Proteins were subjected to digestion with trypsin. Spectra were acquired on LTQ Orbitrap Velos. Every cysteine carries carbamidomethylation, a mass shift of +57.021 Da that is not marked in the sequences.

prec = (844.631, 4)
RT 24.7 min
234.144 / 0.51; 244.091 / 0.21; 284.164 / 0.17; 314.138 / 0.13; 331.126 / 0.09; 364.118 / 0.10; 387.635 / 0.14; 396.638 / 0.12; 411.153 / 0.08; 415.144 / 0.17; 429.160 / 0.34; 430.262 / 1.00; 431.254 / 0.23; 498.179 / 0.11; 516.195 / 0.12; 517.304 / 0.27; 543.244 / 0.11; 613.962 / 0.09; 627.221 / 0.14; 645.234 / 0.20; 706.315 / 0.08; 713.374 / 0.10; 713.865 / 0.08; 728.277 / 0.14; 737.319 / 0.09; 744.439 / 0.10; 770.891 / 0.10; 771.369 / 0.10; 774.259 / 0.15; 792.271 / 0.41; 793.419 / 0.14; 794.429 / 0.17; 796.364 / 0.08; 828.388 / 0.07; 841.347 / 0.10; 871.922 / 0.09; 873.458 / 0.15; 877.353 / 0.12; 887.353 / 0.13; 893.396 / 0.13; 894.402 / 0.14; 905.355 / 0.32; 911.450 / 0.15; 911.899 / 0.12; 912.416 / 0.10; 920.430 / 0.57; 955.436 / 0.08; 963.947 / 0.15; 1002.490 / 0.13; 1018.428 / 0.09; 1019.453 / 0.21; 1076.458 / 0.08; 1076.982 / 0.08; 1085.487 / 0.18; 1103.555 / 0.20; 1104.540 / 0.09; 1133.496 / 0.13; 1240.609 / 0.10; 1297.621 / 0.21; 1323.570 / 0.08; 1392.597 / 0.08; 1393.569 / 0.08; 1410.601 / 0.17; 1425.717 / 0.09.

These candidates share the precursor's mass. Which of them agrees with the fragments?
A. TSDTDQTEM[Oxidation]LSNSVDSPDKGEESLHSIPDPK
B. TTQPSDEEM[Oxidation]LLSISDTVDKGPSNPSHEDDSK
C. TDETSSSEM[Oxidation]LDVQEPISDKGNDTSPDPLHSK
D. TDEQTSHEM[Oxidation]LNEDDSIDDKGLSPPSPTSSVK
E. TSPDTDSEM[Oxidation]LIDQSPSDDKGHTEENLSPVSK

TSPDTDSEM[Oxidation]LIDQSPSDDKGHTEENLSPVSK, choice E. Totals of matched b and y ions: 1 for A, 1 for B, 2 for C, 0 for D and 17 for E.

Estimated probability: 98%
Annotation: y(2) 234.144; internal DQ 244.091; internal SEM[Oxidation] 364.118; internal PSDD 415.144; internal PDTD 429.160; y(4) 430.262; y(5) 517.304; y(17)+++ 613.962; internal PDTDSE 645.234; y(13)++ 713.374; y(7) 744.439; y(14)++ 770.891; y(15)++ 828.388; y(16)++ 871.922; y(8) 873.458; y(17)-H2O++ 911.450; y(17)++ 920.430; y(18)-NH3++ 955.436; y(18)++ 963.947; y(9) 1002.490; y(19)-NH3++ 1019.453; y(20)-NH3++ 1076.982; y(20)++ 1085.487; y(10) 1103.555; y(11) 1240.609; y(12) 1297.621; y(13) 1425.717